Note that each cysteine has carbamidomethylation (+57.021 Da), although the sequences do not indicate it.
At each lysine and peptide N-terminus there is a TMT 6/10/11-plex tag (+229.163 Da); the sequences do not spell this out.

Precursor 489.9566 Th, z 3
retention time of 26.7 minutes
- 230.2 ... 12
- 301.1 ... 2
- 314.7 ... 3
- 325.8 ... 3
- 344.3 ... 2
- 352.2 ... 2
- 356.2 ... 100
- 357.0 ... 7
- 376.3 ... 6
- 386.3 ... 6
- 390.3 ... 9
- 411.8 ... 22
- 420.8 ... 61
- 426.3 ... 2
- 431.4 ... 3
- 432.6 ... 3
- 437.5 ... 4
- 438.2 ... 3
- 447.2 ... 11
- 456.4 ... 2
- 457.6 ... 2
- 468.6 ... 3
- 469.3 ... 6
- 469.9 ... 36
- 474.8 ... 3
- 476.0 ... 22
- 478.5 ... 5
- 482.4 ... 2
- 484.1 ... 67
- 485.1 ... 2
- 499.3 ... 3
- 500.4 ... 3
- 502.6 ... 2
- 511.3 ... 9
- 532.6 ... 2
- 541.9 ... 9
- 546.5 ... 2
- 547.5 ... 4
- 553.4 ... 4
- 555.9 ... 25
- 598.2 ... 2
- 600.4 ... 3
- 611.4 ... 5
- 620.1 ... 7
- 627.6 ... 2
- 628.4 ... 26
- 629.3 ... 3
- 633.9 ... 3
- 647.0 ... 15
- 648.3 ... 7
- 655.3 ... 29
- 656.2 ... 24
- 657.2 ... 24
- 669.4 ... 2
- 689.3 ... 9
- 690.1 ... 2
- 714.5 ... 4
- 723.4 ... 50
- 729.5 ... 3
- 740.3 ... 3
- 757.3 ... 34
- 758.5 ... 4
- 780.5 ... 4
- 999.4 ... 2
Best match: RLEELEAK + a sodium ion in place of a proton (+21.982 Da) (site open) (90%)
Peak identities: y4++ (356.2), y1 (376.3), b1 (386.3), y5-H2O++ (411.8), y5++ (420.8), y2 (447.2), b2-NH3 (482.4), parent-H2O+++ (484.1), b2 (499.3), b6++ (511.3), y7++ (541.9), y3 (598.2), a3 (600.4), b3-NH3 (611.4), b3 (628.4), b3 13C (629.3), b4 (757.3), b4 13C (758.5)

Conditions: Species listed for the study: Homo sapiens and Mus musculus. Sorted reticulocytes lysed in urea, reduced/alkylated, chloroform-methanol precipitated, Trypsin/LysC digested, TMT labeled, pooled, basic pH reversed-phase fractionated (12 fractions), nanoLC on Accucore C18, Orbitrap Lumos/Ascend with FAIMS in SPS-MS3 mode. Experimental condition: material: sorted blood reticulocytes; method: TMT multiplexed, SPS-MS3 with FAIMS; fraction: BPRP fraction 02. enzyme=trypsin. Fragmentation | CID. Fragment tolerance: 0.5 m/z.